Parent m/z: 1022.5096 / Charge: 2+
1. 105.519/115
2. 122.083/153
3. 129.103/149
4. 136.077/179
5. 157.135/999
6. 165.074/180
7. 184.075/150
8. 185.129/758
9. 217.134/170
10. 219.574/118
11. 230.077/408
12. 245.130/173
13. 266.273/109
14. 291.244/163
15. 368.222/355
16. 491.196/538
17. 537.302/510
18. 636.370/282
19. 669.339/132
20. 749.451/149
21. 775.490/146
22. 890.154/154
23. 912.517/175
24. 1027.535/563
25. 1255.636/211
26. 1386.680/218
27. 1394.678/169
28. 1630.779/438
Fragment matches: 537.302 = y4+; 636.370 = y5+; 749.451 = y6+; 912.517 = y7+; 1027.535 = y8+; 1255.636 = y10+; 1386.680 = y11+; 185.129 = b2+; 129.103 = y1-H2O+; 157.135 = a2+; 217.134 = internal PF-CO; 230.077 = internal ND; 245.130 = internal PF; 491.196 = internal DPFM; 136.077 = imm Y
Sequences that fit:
#1 AINDPFMDLDYLVYNLK (99%)
Molecular formula: C95H142N20O28S
Mass error: +1.1 ppm
Explained intensity: 70%
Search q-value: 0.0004
Order not shown by the fragments: A1-I2, N3-F6, D8-L9, Y14-K17

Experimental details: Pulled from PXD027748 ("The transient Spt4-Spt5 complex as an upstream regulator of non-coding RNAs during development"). Origin (species): Paramecium tetraurelia. The study examines the role of the Spt4-Spt5 elongation complex in germline non-coding transcription during meiosis in Paramecium tetraurelia. Cells expressing 3xFLAG-tagged Spt4mB or Spt5m, and control cells, were harvested at the start of the sexual cycle, and anti-FLAG pull-downs were analysed by mass spectrometry to identify interacting proteins. Recorded for this sample: material: whole-cell extract; time: beginning of sexual cycle (meiosis); medium: WGP medium, then starved; extract: anti-FLAG immunoprecipitate. For digestion, trypsin was used. Measured on Q Exactive.